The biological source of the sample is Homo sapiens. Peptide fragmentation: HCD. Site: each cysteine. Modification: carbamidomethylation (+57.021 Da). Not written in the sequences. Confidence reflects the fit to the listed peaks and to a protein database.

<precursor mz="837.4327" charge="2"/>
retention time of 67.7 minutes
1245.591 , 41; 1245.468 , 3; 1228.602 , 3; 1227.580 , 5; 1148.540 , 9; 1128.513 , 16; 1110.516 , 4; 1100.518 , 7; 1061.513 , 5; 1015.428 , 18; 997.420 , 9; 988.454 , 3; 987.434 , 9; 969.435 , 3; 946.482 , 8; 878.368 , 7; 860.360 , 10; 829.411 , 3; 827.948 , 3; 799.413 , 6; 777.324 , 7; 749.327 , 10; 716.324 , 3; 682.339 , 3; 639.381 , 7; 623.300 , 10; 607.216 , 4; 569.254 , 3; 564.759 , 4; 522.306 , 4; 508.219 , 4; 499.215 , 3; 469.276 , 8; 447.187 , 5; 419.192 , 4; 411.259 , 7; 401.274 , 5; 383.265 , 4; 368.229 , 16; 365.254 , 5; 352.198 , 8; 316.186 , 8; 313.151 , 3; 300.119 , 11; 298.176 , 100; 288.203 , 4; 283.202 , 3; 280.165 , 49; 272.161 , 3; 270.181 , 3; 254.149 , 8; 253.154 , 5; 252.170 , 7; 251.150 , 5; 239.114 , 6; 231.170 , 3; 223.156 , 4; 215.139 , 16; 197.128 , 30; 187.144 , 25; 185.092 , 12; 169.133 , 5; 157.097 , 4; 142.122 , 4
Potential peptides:
#1 LTTLPSDFCGLTHLV: firm
PTMs: only the fixed ones; Formula: C75H120N18O23S; Explained intensity: 61%; Backbone bonds with an ion: 11 of 14; Organism: Homo sapiens; Observed mass: 1672.851 Da
Marked peaks: b(3)-H2O 298.18 | y(11) 1245.59 | b(2)-H2O 197.13 | a(2) 187.14 | b(2) 215.14 | y(3) 368.23 | internal-PS 185.09 | internal-PSD 300.12 | y(11) 2+ 623.30 | y(10) 1148.54 | y(8) 946.48 | b(3) 316.19 | internal-GLT-H2O 254.15 | y(4) 469.28 | internal-LTH 352.20 | b(4)-H2O 411.26 | y(6) 639.38 | internal-TH 239.11 | y(7) 799.41 | internal-HL 251.15 | internal-PSDF 447.19 | y(11)-H2O 1227.58 | y(9) 1061.51 | internal-PS-CO 157.10 | internal-PSDFC 607.22 | internal-HL-CO 223.16 | internal-GLT 272.16 | y(2) 231.17